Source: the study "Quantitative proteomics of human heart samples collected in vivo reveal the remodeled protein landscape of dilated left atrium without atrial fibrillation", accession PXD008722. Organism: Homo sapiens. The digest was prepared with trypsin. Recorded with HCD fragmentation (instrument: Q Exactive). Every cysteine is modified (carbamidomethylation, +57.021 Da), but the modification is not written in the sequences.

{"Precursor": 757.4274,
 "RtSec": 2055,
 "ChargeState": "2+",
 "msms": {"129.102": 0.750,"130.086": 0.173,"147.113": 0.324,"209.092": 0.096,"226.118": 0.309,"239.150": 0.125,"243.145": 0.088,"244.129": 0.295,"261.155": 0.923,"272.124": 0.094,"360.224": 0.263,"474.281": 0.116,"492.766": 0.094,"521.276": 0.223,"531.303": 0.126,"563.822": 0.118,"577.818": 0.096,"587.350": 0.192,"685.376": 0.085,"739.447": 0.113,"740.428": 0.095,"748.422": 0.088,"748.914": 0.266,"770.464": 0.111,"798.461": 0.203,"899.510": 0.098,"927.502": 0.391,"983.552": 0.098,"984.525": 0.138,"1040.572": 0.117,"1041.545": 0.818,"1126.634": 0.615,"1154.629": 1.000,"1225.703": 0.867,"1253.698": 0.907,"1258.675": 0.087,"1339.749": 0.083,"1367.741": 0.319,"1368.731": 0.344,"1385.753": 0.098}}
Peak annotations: 147.113 (y(1)), 261.155 (y(2)), 360.224 (y(3)), 587.350 (y(6)), 983.552 (y(10)), 1040.572 (y(11)), 1258.675 (y(13)), 474.281 (b(4)), 531.303 (b(5)), 685.376 (b(7)), 798.461 (b(8)), 927.502 (b(9)), 984.525 (b(10)), 492.766 (b(10) 2+), 1041.545 (b(11)), 521.276 (b(11) 2+), 1154.629 (b(12)), 577.818 (b(12) 2+), 1253.698 (b(13)), 1367.741 (b(14)), 129.102 (y(1)-H2O), 130.086 (y(1)-NH3), 243.145 (y(2)-H2O), 244.129 (y(2)-NH3), 239.150 (b(2)-NH3), 770.464 (a(8)), 899.510 (a(9)), 1126.634 (a(12)), 1225.703 (a(13)), 1339.749 (a(14)), 748.422 (precursor-H2O 2+), 748.914 (precursor-NH3 2+)
What it could be:
1. VRAFGPGLEGGLVNK	0.99
Chemical formula: C68H112N20O19 | Theoretical neutral mass: 1512.8413 Da | Bonds covered: 11 of 14 | Source protein: Filamin-C (FLNC, Q14315) | Position in protein: 1353-1367 | Species: Homo sapiens | Measured neutral mass: 1512.840 Da